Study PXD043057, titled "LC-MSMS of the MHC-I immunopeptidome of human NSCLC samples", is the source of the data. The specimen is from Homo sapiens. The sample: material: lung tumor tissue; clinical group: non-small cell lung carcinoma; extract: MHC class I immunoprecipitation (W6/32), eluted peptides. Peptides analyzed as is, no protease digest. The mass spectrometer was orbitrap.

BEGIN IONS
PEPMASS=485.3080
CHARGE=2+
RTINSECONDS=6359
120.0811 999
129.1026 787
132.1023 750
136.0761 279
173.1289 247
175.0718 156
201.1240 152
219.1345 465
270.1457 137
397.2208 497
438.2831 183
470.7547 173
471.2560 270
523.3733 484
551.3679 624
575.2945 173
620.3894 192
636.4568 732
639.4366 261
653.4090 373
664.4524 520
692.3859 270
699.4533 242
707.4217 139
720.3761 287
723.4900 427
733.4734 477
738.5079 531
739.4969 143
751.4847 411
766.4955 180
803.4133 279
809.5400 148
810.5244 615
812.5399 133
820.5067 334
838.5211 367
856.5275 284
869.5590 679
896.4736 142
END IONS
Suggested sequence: LPRALLSSL - 0.99
PTMs: none | Error: -0.4 ppm | Intensity explained: 47% | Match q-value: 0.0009 | From protein: L-amino-acid oxidase (IL4I1, Q96RQ9) | Species: Homo sapiens
Assignments: 132.10 = y1, 201.12 = y2-H2O, 219.13 = y2, 438.28 = b4, 523.37 = a5, 551.37 = b5, 636.46 = a6, 664.45 = b6, 723.49 = a7, 733.47 = b7-H2O, 751.48 = b7, 810.52 = a8, 820.51 = b8-H2O, 838.52 = b8, 856.53 = y8